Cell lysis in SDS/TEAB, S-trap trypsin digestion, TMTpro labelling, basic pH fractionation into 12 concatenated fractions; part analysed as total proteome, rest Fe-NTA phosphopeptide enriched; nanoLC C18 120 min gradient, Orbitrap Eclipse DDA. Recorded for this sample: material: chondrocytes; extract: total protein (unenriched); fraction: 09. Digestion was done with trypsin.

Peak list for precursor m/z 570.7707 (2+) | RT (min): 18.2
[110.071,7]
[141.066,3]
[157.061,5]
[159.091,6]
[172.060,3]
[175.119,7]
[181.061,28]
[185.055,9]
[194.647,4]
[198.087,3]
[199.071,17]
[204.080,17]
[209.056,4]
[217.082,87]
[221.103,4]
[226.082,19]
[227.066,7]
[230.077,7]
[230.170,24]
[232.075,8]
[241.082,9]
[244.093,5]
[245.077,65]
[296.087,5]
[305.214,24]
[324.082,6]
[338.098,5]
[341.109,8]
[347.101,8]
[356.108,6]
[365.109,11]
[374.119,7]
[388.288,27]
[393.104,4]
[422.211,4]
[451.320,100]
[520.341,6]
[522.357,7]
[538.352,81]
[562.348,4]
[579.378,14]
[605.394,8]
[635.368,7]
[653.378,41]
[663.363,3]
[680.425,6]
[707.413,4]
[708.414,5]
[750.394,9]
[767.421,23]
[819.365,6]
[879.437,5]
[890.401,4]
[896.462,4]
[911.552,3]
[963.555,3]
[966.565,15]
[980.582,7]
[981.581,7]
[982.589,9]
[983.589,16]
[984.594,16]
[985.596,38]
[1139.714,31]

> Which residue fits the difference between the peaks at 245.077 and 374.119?
The residue matching the gap of 129.042 is glutamate (E), residue mass 129.043.

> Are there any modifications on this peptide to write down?
Yes, it has a TMTpro tag on K7.

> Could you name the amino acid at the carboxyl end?
Lysine [K].

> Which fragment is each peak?
y1+ (451.32), y2+ (538.35), y3+ (653.38), y4+ (767.42), y5+ (896.46), b2+ (245.08), b3+ (374.12), y2-H2O+ (520.34), y3-H2O+ (635.37), y4-NH3+ (750.39), y5-NH3+ (879.44), b2-H2O+ (227.07), b3-H2O+ (356.11), a2+ (217.08), int(EN-H2O) (226.08), int(ND) (230.08), int(EN) (244.09), tag ion (305.21)

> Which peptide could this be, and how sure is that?
DEENDSK[TMTpro] (high, 99%)

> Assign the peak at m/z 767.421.
The annotation at m/z 767.421 is y4+, which stands for the last 4 residues (NDSK), charge 1+.

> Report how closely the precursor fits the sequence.
The theoretical m/z is 570.7706, which gives an error of +0.1 ppm.